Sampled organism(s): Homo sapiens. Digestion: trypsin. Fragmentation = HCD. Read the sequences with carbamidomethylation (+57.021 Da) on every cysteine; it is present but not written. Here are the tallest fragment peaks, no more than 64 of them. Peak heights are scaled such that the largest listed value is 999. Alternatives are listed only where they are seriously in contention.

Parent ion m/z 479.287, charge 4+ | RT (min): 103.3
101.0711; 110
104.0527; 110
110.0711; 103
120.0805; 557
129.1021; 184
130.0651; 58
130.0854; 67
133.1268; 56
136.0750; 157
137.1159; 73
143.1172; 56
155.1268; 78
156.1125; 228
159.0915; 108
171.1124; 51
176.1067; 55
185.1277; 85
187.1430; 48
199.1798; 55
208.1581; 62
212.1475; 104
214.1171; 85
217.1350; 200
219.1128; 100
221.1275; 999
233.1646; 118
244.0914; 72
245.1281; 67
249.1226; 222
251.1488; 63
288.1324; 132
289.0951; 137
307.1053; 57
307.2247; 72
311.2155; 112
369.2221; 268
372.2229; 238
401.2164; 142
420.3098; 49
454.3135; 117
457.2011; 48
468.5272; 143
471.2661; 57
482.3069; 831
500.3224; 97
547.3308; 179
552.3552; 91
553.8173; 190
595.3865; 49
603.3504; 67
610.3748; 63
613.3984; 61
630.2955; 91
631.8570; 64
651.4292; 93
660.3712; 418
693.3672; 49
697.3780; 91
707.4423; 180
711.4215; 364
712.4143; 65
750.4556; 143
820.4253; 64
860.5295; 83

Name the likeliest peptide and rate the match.
(+42.01)-LAAAILGGVDQIHIKPGAK
Probability: 90%
Also possible: nothing close

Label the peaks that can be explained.
101.0711: imm(Q)
110.0711: imm(H)
129.1021: y1-H2O
130.0854: y1-NH3
214.1171: int(AAA)
372.2229: y4
482.3069: b5
500.3224: y5
547.3308: b16(3+)
553.8173: y10(2+)
595.3865: b6
603.3504: y11(2+)
613.3984: y6
631.8570: y12(2+)
660.3712: y13(2+)
750.4556: y7

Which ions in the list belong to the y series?
y4, y5, y6, y7, y10, y11, y12 and y13.